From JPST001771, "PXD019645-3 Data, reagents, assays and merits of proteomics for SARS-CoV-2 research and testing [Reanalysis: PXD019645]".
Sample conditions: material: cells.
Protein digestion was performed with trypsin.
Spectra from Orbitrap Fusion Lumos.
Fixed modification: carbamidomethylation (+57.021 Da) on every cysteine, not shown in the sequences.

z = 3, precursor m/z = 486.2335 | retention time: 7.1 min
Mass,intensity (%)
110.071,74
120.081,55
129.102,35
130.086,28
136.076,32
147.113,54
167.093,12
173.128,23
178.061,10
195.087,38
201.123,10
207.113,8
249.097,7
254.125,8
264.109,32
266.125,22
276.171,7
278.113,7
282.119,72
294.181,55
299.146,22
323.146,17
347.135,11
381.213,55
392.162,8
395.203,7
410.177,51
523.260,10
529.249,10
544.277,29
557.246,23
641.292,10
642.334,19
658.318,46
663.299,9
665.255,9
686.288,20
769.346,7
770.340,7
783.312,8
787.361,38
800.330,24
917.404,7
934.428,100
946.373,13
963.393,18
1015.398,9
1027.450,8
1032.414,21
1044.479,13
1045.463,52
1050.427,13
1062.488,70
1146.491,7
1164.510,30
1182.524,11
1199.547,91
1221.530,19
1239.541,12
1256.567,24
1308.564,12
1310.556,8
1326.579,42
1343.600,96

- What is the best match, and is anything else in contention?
    LSGHQFENYSFK: 0.99

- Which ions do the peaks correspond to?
  Imm-H at 110.071, Imm-F at 120.081, y1-H2O at 129.102, y1-NH3 at 130.086, Imm-Y at 136.076, y1 at 147.113, internal GH-CO at 167.093, a2 at 173.128, internal GH at 195.087, b2 at 201.123, internal SGH-H2O at 264.109, internal HQ at 266.125, y2-H2O at 276.171, internal NY at 278.113, internal SGH at 282.119, y2 at 294.181, internal GHQ at 323.146, y3 at 381.213, b4 at 395.203, internal SGHQ at 410.177, b5 at 523.260, y4 at 544.277, y5-NH3 at 641.292, y5 at 658.318, y11-H2O^2 at 663.299, y6-H2O at 769.346, y6-NH3 at 770.340, y6 at 787.361, y7-NH3 at 917.404, y7 at 934.428, y8-H2O at 1044.479, y8-NH3 at 1045.463, y8 at 1062.488, b10-NH3 at 1146.491, y9-NH3 at 1182.524, y9 at 1199.547, y10-NH3 at 1239.541, y10 at 1256.567, y11-NH3 at 1326.579, y11 at 1343.600

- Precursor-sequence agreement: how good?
  Calc. m/z 486.2334, error +0.3 ppm.

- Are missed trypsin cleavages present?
  No.